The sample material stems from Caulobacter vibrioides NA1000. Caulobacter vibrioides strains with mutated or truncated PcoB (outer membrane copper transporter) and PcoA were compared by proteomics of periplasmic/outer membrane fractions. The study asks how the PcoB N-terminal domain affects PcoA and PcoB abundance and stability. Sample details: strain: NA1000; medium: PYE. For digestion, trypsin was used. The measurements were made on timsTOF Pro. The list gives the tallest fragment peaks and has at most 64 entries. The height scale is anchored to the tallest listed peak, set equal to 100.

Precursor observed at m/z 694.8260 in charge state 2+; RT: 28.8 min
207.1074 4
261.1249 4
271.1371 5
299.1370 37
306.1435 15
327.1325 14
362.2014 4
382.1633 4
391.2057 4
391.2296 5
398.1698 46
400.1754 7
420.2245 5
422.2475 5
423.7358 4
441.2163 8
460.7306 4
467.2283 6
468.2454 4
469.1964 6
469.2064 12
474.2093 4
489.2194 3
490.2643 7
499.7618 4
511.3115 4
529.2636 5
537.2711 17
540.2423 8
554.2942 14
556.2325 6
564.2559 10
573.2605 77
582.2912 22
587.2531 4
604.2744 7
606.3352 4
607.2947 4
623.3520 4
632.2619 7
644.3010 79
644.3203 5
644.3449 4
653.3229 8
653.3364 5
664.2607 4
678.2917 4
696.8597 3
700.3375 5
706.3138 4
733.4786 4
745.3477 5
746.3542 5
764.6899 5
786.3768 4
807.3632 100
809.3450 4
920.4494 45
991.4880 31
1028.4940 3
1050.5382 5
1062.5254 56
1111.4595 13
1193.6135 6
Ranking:
* YYAALYAPADRD (prob. 99%)
Modified residues: none
Molecular formula: C64H89N15O20
Error: -2.4 ppm
Backbone bonds with an ion: 6 of 11
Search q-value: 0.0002
Protein match: GntR-family transcriptional regulator (CCNA_01854, A0A0H3C8C4)
Species: Caulobacter vibrioides
Neutral mass: 1387.637 Da
Peptide ends: one end was not made by the enzyme
Residues the ladder does not order: P8-D12
Ions assigned: 299.1370 (a2) | 306.1435 (internal-YAA) | 327.1325 (b2) | 398.1698 (b3) | 441.2163 (a4) | 460.7306 (y8++) | 469.2064 (b4) | 554.2942 (a5) | 556.2325 (y5-NH3) | 573.2605 (y5) | 582.2912 (b5) | 644.3010 (y6) | 745.3477 (b6) | 807.3632 (y7) | 920.4494 (y8) | 991.4880 (y9) | 1062.5254 (y10)